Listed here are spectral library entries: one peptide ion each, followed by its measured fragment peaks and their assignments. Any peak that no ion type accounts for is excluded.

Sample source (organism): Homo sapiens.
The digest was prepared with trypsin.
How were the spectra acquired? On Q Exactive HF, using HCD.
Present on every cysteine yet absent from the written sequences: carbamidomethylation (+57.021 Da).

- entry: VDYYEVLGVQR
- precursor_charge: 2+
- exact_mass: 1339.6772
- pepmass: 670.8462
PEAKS
1) [136.076, 100] = immonium Y
2) [175.119, 20] = y1
3) [187.108, 9] = a2
4) [215.103, 18] = b2
5) [286.152, 7] = y2-NH3
6) [293.113, 11] = int. YE
7) [299.139, 21] = int. YY-CO
8) [303.178, 8] = y2
9) [327.134, 7] = int. YY
10) [378.166, 22] = b3
11) [456.177, 9] = int. YYE
12) [459.267, 49] = y4
13) [571.204, 8] = int. DYYE
14) [572.352, 43] = y5
15) [800.463, 60] = y7
16) [963.526, 39] = y8
17) [1126.590, 16] = y9
18) [1241.617, 10] = y10
Assignment confidence: very high, 99%